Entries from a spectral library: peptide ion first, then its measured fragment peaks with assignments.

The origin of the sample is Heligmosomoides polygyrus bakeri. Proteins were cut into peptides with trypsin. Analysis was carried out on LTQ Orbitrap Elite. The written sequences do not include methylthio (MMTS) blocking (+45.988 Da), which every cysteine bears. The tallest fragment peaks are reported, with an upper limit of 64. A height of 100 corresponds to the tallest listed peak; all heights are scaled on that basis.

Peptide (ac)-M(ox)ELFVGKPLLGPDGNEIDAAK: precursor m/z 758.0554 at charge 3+
190.05   100 (b1)
319.10   80 (b2)
920.99   53 (y18(2+))
432.19   52
797.93   42 (y16(2+))
847.46   39 (y17(2+))
1086.51   34 (y11)
515.25   31 (y10(2+))
1409.73   30 (y14)
705.37   26 (y14(2+))
186.12   25 (internal-GK)
1042.06   24 (y20(2+))
129.10   19 (y1-18)
1029.48   19 (y10)
579.25   19 (b4)
543.76   18 (y11(2+))
977.54   14 (y19(2+))
404.19   13 (a3)
817.41   12 (y8)
255.10   11 (b2-64)
215.14   10 (internal-EL-28)
120.08   10 (F immonium)
147.11   10 (y1)
285.18   10
1199.59   9 (y12)
769.41   9 (y15(2+))
289.19   9 (y3)
390.20   9 (internal-ELF)
755.48   8
211.14   8
932.43   8 (y9)
243.13   8 (internal-EL)
509.34   8
183.14   7
608.41   6
736.73   6 (precursor-64(3+))
324.23   6 (internal-PLL)
219.15   5
566.37   5
162.06   5 (a1)
678.32   5 (b5)
213.11   5
942.46   4
517.30   4 (y5)
1033.05   4 (y20-18(2+))
261.16   4
646.34   4 (y6)
1073.57   4 (b9)
155.10   4
339.21   4
197.13   4
812.51   4
368.20   4
665.43   4
748.87   3
277.11   3
270.11   3
495.33   3
1213.57   3
381.25   3
600.30   3 (y12(2+))
1026.42   3
396.24   3
358.21   3
Certainty: very strong

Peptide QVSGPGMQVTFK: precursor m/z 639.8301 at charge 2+
200.14   100 (a2)
630.82   95 (precursor-18(2+))
1051.52   91 (y10)
454.24   78 (y8(2+))
183.11   39
907.47   39 (y8)
228.13   31 (b2)
925.50   30
964.49   24 (y9)
395.23   24 (y3)
482.75   20 (y9(2+))
810.42   19 (y7)
210.12   19 (b2-18)
294.18   18 (y2)
147.11   16 (y1)
622.36   14
463.25   14
509.24   14 (b6-17)
494.30   13 (y4)
129.09   12
298.14   11 (b3-17)
280.13   11
211.11   10 (b2-17)
753.40   9 (y6)
240.13   9
155.10   9
258.14   9
120.08   8 (F immonium)
311.20   7
337.15   7
315.17   7 (b3)
329.21   7
657.30   7 (b7)
101.07   7 (a1)
526.27   6 (b6)
767.35   5 (b8-18)
1150.59   5 (y11)
339.20   5
866.42   5 (b9-18)
130.09   5 (y1-17)
414.18   5 (internal-PGMQ)
967.46   4 (b10-18)
381.22   4
558.25   4
1033.51   4 (y10-18)
513.25   4 (internal-PGMQV)
127.08   4
244.15   3
226.12   3
159.10   3
605.33   3 (y5-17)
171.11   3
216.11   3
758.35   3
309.16   3
145.06   3 (internal-SG)
110.07   3
136.08   3
949.46   3
614.30   3 (internal-PGMQVT)
740.34   3
887.42   2
475.23   2
267.14   2
Certainty: very strong